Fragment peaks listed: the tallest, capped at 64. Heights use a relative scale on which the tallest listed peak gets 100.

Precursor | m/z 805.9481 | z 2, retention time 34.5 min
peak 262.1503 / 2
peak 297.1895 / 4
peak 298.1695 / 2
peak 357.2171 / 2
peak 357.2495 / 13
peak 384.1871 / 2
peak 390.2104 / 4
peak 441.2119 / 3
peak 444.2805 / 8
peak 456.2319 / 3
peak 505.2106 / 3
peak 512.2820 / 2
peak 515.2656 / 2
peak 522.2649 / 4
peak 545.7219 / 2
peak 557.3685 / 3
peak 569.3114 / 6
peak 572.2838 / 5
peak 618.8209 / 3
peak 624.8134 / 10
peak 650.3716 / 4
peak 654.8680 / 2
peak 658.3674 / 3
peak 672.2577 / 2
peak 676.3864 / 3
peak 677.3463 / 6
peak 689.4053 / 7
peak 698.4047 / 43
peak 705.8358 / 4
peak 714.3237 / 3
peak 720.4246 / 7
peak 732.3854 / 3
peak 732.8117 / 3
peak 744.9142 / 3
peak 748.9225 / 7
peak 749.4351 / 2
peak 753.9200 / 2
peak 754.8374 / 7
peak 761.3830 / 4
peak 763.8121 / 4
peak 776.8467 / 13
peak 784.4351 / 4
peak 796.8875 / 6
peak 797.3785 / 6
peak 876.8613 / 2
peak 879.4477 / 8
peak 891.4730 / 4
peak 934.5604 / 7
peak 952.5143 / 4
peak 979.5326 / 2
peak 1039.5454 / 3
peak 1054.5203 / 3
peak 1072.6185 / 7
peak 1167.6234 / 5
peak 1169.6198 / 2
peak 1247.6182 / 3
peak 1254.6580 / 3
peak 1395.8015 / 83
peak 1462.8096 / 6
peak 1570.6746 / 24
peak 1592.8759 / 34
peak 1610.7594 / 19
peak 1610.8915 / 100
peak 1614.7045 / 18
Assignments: 357.2495: y3, 384.1871: b4, 441.2119: b5, 444.2805: y4, 515.2656: HTLY internal, 522.2649: b6-H2O, 557.3685: y5, 618.8209: b12-H2O^2, 677.3463: b7, 689.4053: y13-H2O^2, 698.4047: y13^2, 720.4246: y6, 748.9225: y14^2, 891.4730: b9, 934.5604: y8, 1054.5203: b10, 1167.6234: b11, 1254.6580: b12, 1395.8015: y13, 1610.8915: precursor
Hits: {"NTPAGVHTLYISPLK": "almost certain, 99%"}
Modifications: none | Elemental formula: C74H119N19O21 | Matched intensity: 55% | Cleavages seen: 9 of 14 | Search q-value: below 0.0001 | Protein: ATP-dependent helicase (CCNA_02121, A0A0H3C9U7) | Measured neutral mass: 1609.882 Da | Residues the ladder does not order: P3-A4, V6-H7, T8-L9, P13-K15

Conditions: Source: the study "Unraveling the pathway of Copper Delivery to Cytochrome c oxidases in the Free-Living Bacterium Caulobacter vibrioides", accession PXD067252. Species sampled: Caulobacter vibrioides NA1000. Sample conditions: strain: NA1000; material: whole cells. Proteolysis: trypsin. Analysis was carried out on timsTOF Pro.